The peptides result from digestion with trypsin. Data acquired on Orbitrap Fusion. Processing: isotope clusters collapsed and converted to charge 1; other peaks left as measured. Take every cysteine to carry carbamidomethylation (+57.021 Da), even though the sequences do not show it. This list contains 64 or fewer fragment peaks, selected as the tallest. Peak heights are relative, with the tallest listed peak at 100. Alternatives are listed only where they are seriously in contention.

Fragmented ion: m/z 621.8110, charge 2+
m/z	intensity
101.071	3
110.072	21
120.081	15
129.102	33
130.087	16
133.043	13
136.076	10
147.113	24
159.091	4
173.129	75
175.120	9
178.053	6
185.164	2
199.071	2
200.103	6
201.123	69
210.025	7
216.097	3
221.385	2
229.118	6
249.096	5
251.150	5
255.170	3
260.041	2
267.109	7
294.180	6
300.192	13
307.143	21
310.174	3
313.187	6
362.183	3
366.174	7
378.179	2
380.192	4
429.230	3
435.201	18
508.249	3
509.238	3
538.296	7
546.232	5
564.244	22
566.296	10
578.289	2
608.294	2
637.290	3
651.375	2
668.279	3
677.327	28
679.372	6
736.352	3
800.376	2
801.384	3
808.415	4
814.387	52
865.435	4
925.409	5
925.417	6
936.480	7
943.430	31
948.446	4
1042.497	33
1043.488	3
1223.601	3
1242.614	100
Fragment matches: 147.11 y(1); 307.14 y(2); 378.18 y(3); 435.20 y(4); 564.24 y(5); 677.33 y(6); 814.39 y(7); 943.43 y(8); 1042.50 y(9); 578.29 y(10)++; 201.12 b(2); 300.19 b(3); 429.23 b(4); 566.30 b(5); 679.37 b(6); 808.42 b(7); 865.44 b(8); 936.48 b(9); 129.10 y(1)-H2O; 130.09 y(1)-NH3; 546.23 y(5)-H2O; 925.42 y(8)-H2O; 173.13 a(2); 538.30 a(5); 1242.61 p; 229.12 int(VE); 249.10 int(EH-H2O); 251.15 int(HL); 267.11 int(EH); 362.18 int(EHL-H2O); 366.17 int(VEH); 380.19 int(EHL); 509.24 int(EHLE); 110.07 imm(H); 133.04 imm(C(cam))
Top candidate: SLVEHLEGACK [very high]
Molecular formula: C52H87N15O18S | Theoretical neutral mass: 1241.6074 Da | Error: +0.0 ppm | Cleavages seen: 10 of 10 | Peptide ends: one end was not made by the enzyme | Order not fixed by the main ion series: none